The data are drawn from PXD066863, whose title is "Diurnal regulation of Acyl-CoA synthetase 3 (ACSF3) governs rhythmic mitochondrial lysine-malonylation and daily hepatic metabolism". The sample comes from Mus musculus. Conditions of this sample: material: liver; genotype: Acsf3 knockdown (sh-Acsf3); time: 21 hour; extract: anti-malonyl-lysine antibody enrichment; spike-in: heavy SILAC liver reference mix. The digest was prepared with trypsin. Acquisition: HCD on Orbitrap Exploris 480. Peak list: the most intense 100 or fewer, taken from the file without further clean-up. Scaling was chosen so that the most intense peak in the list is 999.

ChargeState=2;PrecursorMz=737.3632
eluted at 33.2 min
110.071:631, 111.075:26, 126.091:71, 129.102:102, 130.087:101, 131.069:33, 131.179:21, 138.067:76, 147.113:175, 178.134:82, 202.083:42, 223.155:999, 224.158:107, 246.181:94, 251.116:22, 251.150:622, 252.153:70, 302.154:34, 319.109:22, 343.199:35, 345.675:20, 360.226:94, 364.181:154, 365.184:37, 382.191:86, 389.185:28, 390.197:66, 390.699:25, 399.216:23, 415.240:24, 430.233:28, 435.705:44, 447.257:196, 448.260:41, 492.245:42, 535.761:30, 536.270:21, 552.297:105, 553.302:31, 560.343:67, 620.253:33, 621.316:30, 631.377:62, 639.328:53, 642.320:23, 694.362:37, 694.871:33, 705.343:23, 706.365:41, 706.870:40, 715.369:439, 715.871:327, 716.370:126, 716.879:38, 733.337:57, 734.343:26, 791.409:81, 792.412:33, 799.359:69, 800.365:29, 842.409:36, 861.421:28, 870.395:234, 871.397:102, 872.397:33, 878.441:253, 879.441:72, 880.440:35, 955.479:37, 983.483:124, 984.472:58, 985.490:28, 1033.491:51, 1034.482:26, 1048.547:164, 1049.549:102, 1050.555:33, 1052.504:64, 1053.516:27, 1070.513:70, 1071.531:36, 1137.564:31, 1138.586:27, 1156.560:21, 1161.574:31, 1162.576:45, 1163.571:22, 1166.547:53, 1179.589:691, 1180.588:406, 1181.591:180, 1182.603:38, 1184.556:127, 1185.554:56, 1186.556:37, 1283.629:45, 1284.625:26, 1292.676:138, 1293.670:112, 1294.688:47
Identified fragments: 147.11 is y(1); 246.18 is y(2); 360.23 is y(3); 447.26 is y(4); 560.34 is y(5); 631.38 is y(6); 791.41 is y(7); 878.44 is y(8); 251.15 is b(2); 382.19 is b(3); 129.10 is y(1)-H2O; 130.09 is y(1)-NH3; 343.20 is y(3)-NH3; 430.23 is y(4)-NH3; 861.42 is y(8)-NH3; 364.18 is b(3)-H2O; 223.16 is a(2); 202.08 is internal-SN; 319.11 is internal-SC(+57.02)A; 110.07 is imm H; 111.08 is imm H isotope; 224.16 is a(2) isotope; 252.15 is b(2) isotope; 365.18 is b(3)-H2O isotope; 448.26 is y(4) isotope; 792.41 is y(7) isotope; 879.44 is y(8) isotope; 880.44 is y(8) 2nd isotope
Putative peptide: HIMK(+86.00)SC(+57.02)ALSNVK
Confidence in the match: 0.99
Competing matches: none found
Modified residues: malonylation on K4 and carbamidomethylation on C6
Precursor mass error: +0.2 ppm
From protein: Cytosolic 10-formyltetrahydrofolate dehydrogenase (Aldh1l1, Q8R0Y6)
Residues: 657-668
Taxon: Mus musculus